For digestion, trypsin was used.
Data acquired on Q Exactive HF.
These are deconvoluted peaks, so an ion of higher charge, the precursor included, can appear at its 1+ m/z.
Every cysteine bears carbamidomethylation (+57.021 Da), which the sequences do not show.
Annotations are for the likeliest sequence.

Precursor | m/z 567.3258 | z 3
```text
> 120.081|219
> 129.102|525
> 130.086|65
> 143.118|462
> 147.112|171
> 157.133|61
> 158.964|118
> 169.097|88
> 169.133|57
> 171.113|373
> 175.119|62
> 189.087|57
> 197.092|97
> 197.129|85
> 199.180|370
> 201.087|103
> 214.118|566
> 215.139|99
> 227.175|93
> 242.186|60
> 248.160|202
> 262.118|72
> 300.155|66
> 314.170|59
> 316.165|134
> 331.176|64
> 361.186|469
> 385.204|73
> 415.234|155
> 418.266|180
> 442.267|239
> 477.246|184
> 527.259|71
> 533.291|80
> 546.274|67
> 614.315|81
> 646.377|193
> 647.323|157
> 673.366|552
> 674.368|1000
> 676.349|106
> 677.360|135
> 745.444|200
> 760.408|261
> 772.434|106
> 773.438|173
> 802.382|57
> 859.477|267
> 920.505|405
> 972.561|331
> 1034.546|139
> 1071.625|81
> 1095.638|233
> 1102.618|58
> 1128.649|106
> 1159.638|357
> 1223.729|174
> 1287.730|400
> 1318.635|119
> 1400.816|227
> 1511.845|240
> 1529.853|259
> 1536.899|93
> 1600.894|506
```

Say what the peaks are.
y1-H2O 129.102; y1-NH3 130.086; a2 143.118; y1 147.112; b2 171.113; y2 248.160; b3 300.155; AEI internal 314.170; y4 418.266; AEIK internal 442.267; y5 533.291; y6 646.377; y7 745.444; y11-CH4SO 1095.638; y10 1102.618; y11 1159.638; y12-CH4SO 1223.729; y12 1287.730; y13 1400.816; y14-H2O 1511.845; y14 1529.853; y15-CH4SO 1536.899; y15 1600.894

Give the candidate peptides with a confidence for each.
VAEIKGPLM[Oxidation]VIDGITK
P(correct): 0.99

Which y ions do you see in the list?
y1, y2, y4, y5, y6, y7, y10, y11, y12, y13, y14 and y15.

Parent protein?
A-type ATP synthase subunit B (atpB, A0A060HSU8), residues 13 to 28.